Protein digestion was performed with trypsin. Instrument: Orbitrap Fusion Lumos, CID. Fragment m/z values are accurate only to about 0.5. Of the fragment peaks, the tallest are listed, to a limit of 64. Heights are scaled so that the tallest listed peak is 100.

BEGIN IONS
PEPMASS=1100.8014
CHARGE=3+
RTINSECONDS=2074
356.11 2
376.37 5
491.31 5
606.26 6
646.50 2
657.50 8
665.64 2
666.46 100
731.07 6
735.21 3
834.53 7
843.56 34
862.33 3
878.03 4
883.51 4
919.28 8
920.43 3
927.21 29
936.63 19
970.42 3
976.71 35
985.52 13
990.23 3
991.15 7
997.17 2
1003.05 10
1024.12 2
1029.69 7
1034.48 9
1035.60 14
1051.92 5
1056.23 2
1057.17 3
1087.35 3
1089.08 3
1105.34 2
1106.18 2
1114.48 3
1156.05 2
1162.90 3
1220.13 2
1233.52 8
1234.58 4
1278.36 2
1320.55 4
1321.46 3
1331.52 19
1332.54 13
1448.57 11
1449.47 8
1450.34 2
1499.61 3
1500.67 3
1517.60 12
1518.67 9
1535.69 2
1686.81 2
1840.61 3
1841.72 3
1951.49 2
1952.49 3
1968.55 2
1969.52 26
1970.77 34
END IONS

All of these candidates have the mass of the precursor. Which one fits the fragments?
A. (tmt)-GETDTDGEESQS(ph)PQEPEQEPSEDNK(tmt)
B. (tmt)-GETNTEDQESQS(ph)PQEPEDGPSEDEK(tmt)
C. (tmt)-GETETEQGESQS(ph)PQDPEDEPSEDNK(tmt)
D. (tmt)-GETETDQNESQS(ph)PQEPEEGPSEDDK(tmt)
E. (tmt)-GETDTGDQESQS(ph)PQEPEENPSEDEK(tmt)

D; (tmt)-GETETDQNESQS(ph)PQEPEEGPSEDDK(tmt). Matched ions (b and y): 3 for A, 19 for B, 4 for C, 24 for D and 2 for E.

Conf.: 0.99
Explained peaks: 376.37 is y1, 491.31 is y2, 606.26 is y3, 735.21 is y4, 919.28 is y6, 1105.34 is y8, 1331.52 is y10, 666.46 is y10^2+, 843.56 is y13^2+, 927.21 is y14^2+, 991.15 is y15^2+, 1034.48 is y16^2+, 1156.05 is y18^2+, 1220.13 is y19^2+, 862.33 is b6, 1233.52 is b9, 1320.55 is b10, 1448.57 is b11, 1840.61 is b14, 1162.90 is b18^2+, 878.03 is y14-H3PO4^2+, 1517.60 is b12-H3PO4, 936.63 is b15-H3PO4^2+, 976.71 is b15-H2O^2+, 985.52 is b15^2+ or y16-H3PO4^2+, 920.43 is y6 iso1, 1106.18 is y8 iso1, 1321.46 is b10 iso1, 1332.54 is y10 iso1, 1449.47 is b11 iso1, 1518.67 is b12-H3PO4 iso1, 1841.72 is b14 iso1